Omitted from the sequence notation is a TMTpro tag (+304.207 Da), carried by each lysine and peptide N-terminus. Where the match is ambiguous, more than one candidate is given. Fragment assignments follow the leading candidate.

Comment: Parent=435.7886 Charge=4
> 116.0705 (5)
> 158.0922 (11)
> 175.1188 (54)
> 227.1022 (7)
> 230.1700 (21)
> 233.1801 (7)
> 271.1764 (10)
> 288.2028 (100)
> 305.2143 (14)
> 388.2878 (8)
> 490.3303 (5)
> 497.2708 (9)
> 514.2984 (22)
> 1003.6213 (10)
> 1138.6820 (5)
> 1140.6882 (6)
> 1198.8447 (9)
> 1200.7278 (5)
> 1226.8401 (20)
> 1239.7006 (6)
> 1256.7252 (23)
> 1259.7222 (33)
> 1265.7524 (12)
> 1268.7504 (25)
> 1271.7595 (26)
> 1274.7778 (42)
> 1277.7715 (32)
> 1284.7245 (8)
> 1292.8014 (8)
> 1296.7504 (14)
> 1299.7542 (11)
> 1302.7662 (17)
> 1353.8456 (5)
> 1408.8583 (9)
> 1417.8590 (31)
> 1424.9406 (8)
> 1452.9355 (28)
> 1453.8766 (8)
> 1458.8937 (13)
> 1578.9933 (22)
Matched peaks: y1 at 175.1188 | y2 at 288.2028 | y4 at 514.2984 | y6 at 1003.6213 | b3 at 1226.8401 | b5 at 1452.9355 | y1-NH3 at 158.0922 | y2-NH3 at 271.1764 | y4-NH3 at 497.2708 | a3 at 1198.8447 | a5 at 1424.9406 | whole tag at 305.2143
Proposed peptide: KGKPELR 0.98
Modifications: only the fixed ones; Bond coverage: 4 of 6; Protein: Large ribosomal subunit protein uL14 (Rpl23, P62830); Protein positions: 67-73; Protein's organism: Mus musculus; Precursor neutral mass: 1739.125 Da

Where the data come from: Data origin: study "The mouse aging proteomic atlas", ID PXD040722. The sample derives from Mus musculus. Recorded for this sample: strain: C57BL/6J; genotype: wild type; mixed in run: ages 6, 15, 24 and 30 months. Digestion protease: trypsin. Instrument: Orbitrap Fusion Lumos.